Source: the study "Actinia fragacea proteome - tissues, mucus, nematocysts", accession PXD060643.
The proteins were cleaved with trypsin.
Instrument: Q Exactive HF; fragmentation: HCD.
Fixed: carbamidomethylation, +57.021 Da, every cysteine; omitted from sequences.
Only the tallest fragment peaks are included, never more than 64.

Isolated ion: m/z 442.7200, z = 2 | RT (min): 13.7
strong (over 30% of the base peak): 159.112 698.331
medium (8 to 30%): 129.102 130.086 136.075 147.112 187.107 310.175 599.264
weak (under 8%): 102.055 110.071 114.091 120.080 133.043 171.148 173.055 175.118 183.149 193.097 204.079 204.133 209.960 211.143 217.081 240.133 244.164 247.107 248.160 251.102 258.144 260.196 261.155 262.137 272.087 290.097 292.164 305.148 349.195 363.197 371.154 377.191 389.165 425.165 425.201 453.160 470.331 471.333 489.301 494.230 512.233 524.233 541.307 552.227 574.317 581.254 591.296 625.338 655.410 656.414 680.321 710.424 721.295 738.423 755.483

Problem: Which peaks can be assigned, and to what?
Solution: y1 +K = 147.11 | y2 +Y = 310.18 | y3 +D = 425.20 | y4 +S = 512.23 | y5 +S = 599.26 | y6 +V = 698.33 | b2 +SV = 187.11 | y1-18 = 129.10 | y1-17 = 130.09 | y2-18 = 292.16 | y5-18 = 581.25 | y6-18 = 680.32 | a2 = 159.11 | int SSD-18 = 272.09 | int SSD = 290.10 | int VSSD = 389.17 | int SSDY = 453.16 | immonium Y = 136.08

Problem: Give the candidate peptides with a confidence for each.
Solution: SVVSSDYK
Confidence: 0.99

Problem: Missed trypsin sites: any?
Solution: No missed sites.

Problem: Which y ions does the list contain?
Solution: y1, y2, y3, y4, y5 and y6.